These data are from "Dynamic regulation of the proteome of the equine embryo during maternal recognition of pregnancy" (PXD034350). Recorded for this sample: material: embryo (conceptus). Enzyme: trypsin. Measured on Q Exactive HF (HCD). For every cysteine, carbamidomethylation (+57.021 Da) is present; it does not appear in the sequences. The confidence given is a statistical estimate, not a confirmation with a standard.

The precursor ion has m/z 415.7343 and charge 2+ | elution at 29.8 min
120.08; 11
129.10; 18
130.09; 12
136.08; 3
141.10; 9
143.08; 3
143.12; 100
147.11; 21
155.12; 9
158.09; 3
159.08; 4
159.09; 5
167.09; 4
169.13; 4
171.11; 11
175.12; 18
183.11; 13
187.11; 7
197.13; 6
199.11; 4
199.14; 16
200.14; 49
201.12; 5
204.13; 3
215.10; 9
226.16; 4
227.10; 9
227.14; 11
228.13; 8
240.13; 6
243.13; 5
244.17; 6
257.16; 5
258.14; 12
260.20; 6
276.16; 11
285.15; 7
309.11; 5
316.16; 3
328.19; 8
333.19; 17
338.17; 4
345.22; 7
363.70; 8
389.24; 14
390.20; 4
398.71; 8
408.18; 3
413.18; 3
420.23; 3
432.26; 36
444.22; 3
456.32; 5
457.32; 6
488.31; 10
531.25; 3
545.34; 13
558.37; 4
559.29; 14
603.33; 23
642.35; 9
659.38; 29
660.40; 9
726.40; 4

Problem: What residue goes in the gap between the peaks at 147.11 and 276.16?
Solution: The spacing comes out at 129.05. That corresponds to glutamate (E), residue mass 129.04.

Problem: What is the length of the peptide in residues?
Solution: Number of residues: 7.

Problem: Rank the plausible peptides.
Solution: NIDVLEK - 99%

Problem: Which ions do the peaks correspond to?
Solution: 147.11 y1, 276.16 y2, 389.24 y3, 488.31 y4, 603.33 y5, 228.13 b2, 129.10 y1-H2O, 130.09 y1-NH3, 258.14 y2-H2O, 200.14 a2, 328.19 int IDV

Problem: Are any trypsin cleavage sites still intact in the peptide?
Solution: Missed sites: 0.

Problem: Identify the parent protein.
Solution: CN hydrolase domain-containing protein (A0A9L0RVT4), residues 57 to 63; number of other genes with the same peptide: 2.

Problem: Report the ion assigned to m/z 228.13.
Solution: m/z 228.13: b2, the first 2 residues (NI), charge 1+.

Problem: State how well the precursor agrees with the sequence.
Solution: Calculated m/z 415.7345 implies an error of -0.6 ppm.